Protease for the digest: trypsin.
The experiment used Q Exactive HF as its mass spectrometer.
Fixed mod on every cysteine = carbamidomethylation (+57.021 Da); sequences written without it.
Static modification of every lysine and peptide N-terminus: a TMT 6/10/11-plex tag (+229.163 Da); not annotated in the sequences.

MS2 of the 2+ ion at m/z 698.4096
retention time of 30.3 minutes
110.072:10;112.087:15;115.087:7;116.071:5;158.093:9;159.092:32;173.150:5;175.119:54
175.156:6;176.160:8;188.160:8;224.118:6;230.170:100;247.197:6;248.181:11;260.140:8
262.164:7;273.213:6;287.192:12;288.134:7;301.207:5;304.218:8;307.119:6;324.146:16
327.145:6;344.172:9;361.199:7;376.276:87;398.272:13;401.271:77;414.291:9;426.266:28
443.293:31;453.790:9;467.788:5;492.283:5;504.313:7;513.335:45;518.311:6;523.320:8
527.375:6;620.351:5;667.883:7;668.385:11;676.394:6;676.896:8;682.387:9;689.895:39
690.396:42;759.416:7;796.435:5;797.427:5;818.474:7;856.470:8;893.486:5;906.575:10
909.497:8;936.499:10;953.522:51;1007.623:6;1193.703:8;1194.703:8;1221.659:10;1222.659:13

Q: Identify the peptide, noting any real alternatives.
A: GRPPPTVTWR (0.99)

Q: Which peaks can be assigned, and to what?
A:
112.087: imm(R-NH3)
158.093: y1-NH3
159.092: imm(W)
175.119: y1
230.170: cleaved tag
287.192: b1
344.172: y2-NH3
361.199: y2
426.266: b2-NH3
443.293: b2
467.788: b7^2+
492.283: internal PPPTV
518.311: b8^2+
523.320: b3-NH3
689.895: parent-NH3^2+
690.396: parent-NH3^2+ isotope
759.416: y6
818.474: b6-NH3
856.470: y7
936.499: y8-NH3
953.522: y8

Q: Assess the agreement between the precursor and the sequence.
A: The error is +4.4 ppm, given a calculated m/z of 698.4066.

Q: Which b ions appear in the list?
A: b1, b2, b7 and b8.

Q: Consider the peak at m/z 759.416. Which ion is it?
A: mz=759.416; ion=y6; description=the last 6 residues (PTVTWR), charge 1+

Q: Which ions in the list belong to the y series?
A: y1, y2, y6, y7 and y8.